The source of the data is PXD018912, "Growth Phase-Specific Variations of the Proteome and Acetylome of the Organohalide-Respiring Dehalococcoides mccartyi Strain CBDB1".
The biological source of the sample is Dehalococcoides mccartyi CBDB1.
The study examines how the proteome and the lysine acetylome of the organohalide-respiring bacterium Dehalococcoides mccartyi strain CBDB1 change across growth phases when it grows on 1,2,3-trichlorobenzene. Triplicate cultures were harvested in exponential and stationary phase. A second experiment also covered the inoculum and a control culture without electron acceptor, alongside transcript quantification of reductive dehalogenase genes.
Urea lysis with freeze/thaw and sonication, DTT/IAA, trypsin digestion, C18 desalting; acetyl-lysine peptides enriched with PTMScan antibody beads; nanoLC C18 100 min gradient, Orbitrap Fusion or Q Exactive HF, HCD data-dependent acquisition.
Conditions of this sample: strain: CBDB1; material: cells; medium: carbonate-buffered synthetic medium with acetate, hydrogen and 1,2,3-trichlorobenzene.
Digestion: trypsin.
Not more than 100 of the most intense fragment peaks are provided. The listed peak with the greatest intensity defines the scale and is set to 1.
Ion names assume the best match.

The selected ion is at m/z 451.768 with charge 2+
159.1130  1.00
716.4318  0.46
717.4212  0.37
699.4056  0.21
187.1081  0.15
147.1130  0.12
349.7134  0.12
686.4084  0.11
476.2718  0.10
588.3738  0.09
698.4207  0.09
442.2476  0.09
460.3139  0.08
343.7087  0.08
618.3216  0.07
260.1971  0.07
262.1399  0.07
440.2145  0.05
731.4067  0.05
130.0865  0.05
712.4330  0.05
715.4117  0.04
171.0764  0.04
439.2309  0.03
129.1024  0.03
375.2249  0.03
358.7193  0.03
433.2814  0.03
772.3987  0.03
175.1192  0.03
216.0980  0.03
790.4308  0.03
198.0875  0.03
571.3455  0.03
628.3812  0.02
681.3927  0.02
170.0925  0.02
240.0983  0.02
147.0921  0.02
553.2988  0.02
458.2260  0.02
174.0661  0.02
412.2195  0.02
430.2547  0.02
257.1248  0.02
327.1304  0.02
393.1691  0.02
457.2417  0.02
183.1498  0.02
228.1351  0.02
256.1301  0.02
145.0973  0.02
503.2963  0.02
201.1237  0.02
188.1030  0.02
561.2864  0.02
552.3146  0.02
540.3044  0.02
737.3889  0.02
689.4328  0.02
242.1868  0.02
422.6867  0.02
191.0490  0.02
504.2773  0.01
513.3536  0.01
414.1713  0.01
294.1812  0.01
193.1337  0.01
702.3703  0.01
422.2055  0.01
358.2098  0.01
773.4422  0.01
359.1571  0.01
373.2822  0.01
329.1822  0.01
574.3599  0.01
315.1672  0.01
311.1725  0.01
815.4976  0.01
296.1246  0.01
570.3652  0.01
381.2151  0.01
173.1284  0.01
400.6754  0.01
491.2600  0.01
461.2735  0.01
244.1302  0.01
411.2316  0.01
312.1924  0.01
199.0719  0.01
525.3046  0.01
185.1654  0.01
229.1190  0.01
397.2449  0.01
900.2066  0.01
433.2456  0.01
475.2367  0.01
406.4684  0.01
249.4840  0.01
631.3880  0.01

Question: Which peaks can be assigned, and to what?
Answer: {"129.10": "y1-H2O", "130.09": "y1-NH3", "147.11": "y1", "159.11": "a2", "173.13": "SL-CO internal", "187.11": "b2", "188.10": "QS-CO internal", "198.09": "QS-H2O internal", "201.12": "SL internal", "216.10": "QS internal", "228.14": "VQ internal", "242.19": "y2-H2O", "257.12": "QQ internal", "260.20": "y2", "311.17": "QSL-H2O internal", "315.17": "b3", "329.18": "QSL internal", "349.71": "y6-H2O(2+)", "358.72": "y6(2+)", "373.28": "y3", "457.24": "QQSL internal", "460.31": "y4", "570.37": "y5-H2O", "571.35": "y5-NH3", "588.37": "y5", "698.42": "y6-H2O", "699.41": "y6-NH3", "716.43": "y6", "815.50": "y7"}

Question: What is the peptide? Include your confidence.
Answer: SVQQSLIK
Assignment confidence: 99%

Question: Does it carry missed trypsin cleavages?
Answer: No missed sites.